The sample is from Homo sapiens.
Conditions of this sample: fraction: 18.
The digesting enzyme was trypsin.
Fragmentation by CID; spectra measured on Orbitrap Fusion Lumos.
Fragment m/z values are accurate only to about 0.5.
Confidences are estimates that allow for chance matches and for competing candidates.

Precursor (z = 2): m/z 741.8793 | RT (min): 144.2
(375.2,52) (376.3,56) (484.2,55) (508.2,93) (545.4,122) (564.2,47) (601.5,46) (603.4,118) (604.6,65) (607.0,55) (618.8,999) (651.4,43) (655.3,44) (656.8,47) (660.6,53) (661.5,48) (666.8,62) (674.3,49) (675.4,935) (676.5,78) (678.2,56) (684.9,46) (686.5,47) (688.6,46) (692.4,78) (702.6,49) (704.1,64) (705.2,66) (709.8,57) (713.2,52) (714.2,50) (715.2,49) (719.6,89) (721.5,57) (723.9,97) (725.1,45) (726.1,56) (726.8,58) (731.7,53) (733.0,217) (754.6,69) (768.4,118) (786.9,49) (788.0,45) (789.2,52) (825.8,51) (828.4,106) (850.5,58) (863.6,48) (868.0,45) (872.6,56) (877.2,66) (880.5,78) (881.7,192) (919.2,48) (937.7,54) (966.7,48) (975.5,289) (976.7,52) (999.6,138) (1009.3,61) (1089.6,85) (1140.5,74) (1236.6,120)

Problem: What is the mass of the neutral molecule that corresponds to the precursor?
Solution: It is 1481.744 Da, since (m/z − 1.00728) × 2 gives that value.

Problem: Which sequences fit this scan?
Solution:
- (+229.16)-IMEGPAFNFLD, 99%

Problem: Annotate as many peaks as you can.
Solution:
  508.2 y4
  655.3 y5
  880.5 y8
  1140.5 y10
  603.4 b3
  828.4 b6
  975.5 b7
  1089.6 b8
  1236.6 b9
  733.0 p-H2O++

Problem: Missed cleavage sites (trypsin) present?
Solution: No missed cleavages.

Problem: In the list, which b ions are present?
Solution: b3, b6, b7, b8 and b9.